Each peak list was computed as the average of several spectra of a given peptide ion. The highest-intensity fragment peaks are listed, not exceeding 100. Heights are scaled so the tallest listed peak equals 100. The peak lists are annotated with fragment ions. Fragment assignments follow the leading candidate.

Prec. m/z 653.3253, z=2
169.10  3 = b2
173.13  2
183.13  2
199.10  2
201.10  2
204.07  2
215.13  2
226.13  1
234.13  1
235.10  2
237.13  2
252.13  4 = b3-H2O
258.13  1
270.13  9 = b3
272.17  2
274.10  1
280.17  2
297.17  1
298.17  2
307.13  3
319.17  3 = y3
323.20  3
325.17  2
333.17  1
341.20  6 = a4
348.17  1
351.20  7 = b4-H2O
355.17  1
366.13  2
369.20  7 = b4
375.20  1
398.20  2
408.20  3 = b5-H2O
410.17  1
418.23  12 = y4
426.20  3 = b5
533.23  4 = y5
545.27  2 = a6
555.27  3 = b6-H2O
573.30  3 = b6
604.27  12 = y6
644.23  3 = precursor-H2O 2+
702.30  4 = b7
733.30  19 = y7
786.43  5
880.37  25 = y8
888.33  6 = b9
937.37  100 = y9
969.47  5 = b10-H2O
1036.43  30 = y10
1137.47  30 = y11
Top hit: APTVGFEADVGSR (very strong)
Modified residues: none
Explained intensity: 86%
Residues whose order the peaks leave open: A1-P2, G11-R13

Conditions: Origin (species): Rattus norvegicus. Fragmented using CID. Low-resolution MS/MS; allow 0.5 m/z on fragment masses.